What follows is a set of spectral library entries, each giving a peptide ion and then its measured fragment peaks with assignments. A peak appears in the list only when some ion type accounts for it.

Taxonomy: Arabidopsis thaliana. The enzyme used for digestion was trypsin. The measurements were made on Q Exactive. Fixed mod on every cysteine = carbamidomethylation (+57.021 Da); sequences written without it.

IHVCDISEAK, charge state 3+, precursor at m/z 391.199
129.10,58 y1-H2O
130.09,25 y1-NH3
147.11,46 y1
189.09,13 int SE-CO
201.12,10 y2-NH3
217.08,35 int SE
218.15,82 y2
223.16,10 a2
251.15,95 b2
329.18,19 y3-H2O
350.22,58 b3
434.23,100 y4
510.25,11 b4
512.20,13 int HVCD
625.28,58 b5
Estimated probability: 0.99

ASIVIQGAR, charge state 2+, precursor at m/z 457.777
131.08,4 a2
158.09,7 y1-NH3
159.08,7 b2
173.13,14 int SI-CO
175.12,45 y1
185.16,27 int IV-CO
201.12,11 int SI
213.16,6 int IV
244.17,84 a3
254.15,39 b3-H2O
272.16,19 b3
303.18,18 y3
413.23,5 y4-H2O
414.21,4 y4-NH3
431.24,40 y4
544.32,97 y5
643.39,100 y6
756.48,20 y7
Estimated probability: 0.99

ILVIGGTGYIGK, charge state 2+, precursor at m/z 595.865
129.10,9 y1-H2O
136.08,14 Imm-Y
147.11,4 y1
185.17,26 int LV-CO
199.18,73 a2
204.14,13 y2
213.16,10 int LV
227.18,100 b2
317.22,16 y3
326.24,18 b3
480.29,6 y4
537.31,4 y5
638.35,13 y6
695.38,9 y7
752.40,69 y8
865.48,44 y9
964.55,32 y10
Estimated probability: 0.99

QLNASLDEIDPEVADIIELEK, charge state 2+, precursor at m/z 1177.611
129.10,11 y1-H2O
147.11,11 y1
214.16,16 a2
225.12,14 b2-NH3
242.15,26 b2
339.17,43 b3-NH3
356.20,15 b3
389.24,17 y3
410.20,40 b4-NH3
427.23,12 b4
497.24,17 b5-NH3
512.24,17 int PEVAD
518.29,20 y4
609.33,11 b6-H2O
625.32,11 int PEVADI
631.37,25 y5
744.47,17 y6
854.40,14 b8-NH3
859.48,11 y7
930.52,20 y8
1081.53,17 b10-H2O
1168.60,12 precursor-H2O(2+)
1255.68,100 y11
1370.71,48 y12
1424.67,11 b13
1483.81,18 y13
1612.83,11 y14
1727.88,20 y15
Estimated probability: 0.99